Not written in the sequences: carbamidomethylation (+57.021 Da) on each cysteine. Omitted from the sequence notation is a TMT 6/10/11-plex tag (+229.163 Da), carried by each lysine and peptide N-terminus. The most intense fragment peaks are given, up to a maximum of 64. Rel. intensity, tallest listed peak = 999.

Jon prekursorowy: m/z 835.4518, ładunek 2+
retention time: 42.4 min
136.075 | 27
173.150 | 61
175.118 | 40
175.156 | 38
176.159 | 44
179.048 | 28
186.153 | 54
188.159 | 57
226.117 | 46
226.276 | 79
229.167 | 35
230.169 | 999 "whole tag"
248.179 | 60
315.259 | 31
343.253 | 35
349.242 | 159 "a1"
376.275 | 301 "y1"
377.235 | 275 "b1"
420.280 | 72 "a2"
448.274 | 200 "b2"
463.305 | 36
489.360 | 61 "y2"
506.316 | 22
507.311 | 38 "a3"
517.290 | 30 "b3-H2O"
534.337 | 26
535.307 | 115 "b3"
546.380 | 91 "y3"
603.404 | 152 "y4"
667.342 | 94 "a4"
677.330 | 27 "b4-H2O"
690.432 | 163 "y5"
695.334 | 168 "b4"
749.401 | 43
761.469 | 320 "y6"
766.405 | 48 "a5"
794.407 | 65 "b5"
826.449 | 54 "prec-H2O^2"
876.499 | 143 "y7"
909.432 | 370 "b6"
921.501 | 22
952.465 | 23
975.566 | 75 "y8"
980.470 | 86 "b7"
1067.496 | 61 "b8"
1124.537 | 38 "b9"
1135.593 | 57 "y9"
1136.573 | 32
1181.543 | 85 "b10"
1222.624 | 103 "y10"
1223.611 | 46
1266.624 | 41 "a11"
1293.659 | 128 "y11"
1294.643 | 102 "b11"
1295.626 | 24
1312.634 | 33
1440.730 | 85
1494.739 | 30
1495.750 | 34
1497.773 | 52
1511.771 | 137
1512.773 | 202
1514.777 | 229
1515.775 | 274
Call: FASCVDASGGLK (prob. 99%)
Modified residues: only the fixed ones | Molecular formula: C67[13C]8H122N16[15N]2O22S | Error: -1.2 ppm | Cleavages seen: 11 of 11 | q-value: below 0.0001 | Organism: Homo sapiens | Stretches of unproven order: none

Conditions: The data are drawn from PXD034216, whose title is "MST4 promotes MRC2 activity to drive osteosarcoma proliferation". The biological source of the sample is Homo sapiens. The sample: strain: SaOS-2; material: osteosarcoma cells; tmt mix: MST4 overexpression and empty vector control, three replicates each. The peptides result from digestion with trypsin. For these measurements the instrument was Orbitrap Fusion and fragmentation was done by HCD.